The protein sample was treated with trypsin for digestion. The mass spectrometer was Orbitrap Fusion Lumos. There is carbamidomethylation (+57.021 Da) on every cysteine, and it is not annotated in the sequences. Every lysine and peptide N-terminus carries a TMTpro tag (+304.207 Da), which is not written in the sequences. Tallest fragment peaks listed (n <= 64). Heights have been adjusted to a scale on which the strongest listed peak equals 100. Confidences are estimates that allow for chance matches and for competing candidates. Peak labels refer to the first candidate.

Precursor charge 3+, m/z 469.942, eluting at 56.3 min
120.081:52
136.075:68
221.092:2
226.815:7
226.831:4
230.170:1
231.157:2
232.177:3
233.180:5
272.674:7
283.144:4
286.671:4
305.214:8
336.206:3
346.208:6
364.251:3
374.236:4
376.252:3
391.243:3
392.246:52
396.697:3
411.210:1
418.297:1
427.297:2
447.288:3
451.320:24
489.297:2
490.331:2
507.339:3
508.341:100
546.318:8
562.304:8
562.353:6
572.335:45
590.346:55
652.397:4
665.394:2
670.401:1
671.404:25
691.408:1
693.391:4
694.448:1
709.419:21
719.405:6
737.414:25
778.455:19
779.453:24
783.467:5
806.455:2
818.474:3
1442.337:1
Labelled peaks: 508.341 y2, 136.075 Imm-Y, 590.346 b3, 120.081 Imm-F, 392.246 b1, 572.335 b3-18, 737.414 b4, 671.404 y3, 451.320 y1, 709.419 a4, 305.214 tag ion, 719.405 b4-18, 562.353 a3, 364.251 a1, 818.474 y4, 336.206 y3^2, 221.092 int YG, 490.331 y2-18, 489.297 b2
ID: SPTFYGK (prob. 99%)
Modifications: only the fixed ones | Molecular formula: C54[13C]14H104N10[15N]4O17 | Monoisotopic mass: 1406.8055 Da | Intensity explained: 77% | Bonds covered: 6 of 6 | Observed mass: 1406.804 Da | Order taken from the database: none